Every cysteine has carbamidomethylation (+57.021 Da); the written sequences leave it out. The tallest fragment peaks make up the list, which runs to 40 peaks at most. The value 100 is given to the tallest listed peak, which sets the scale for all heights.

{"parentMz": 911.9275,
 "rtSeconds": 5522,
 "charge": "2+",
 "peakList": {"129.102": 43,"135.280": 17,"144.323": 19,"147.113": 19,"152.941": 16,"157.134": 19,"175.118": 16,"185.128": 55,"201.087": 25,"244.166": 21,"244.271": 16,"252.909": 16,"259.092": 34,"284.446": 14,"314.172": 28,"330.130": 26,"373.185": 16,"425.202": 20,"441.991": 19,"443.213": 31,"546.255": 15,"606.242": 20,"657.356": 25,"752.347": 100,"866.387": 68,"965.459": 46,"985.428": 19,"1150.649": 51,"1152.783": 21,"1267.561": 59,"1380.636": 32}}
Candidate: IAEELGNMVNPETYDK
Certainty: very strong
Mass error: -2.8 ppm | Bonds covered: 9 of 15 | Taxon: Sparus aurata | Order taken from the database: I1-A2, G6-M8, P11-T13, Y14-D15
Fragment assignments: y6 at 752.347; y7 at 866.387; y11 at 1267.561; b2 at 185.128; y8 at 965.459; y1-18 at 129.102; internal EE at 259.092; y12 at 1380.636; b4 at 443.213; b3 at 314.172; internal AEE at 330.130; internal AE at 201.087; internal PETYD at 606.242; y3 at 425.202; y1 at 147.113; a2 at 157.134

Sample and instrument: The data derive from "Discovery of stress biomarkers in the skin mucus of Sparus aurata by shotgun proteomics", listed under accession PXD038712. The analysed material came from Sparus aurata. Sample conditions: material: skin mucus; treatment: hypoxia. Digest: trypsin. Instrument for these spectra: Q Exactive.